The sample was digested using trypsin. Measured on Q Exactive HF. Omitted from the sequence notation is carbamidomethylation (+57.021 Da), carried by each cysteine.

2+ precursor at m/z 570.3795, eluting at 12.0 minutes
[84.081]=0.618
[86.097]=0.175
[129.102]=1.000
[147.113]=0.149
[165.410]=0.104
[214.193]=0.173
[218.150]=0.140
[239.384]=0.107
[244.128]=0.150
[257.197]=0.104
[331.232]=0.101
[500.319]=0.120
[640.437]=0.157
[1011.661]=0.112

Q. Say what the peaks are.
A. immonium K-NH3 (84.081), immonium L/I (86.097), y1-H2O (129.102), y1 (147.113), y2 (218.150), b2 (244.128), y3 (331.232), b4 (500.319), y6 (640.437), y9 (1011.661)

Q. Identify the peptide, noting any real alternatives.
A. {"KDKKPVLIAK": "confident"}

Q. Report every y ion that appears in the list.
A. y1, y2, y3, y6 and y9.

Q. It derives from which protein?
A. Translation elongation factor EF1B beta/delta subunit guanine nucleotide exchange domain-containing protein (DPMN_124029, A0A9D4GVE3), residues 173 to 182.

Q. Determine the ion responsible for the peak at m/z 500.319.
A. The ion b4 accounts for m/z 500.319: the first 4 residues (KDKK), charge 1+.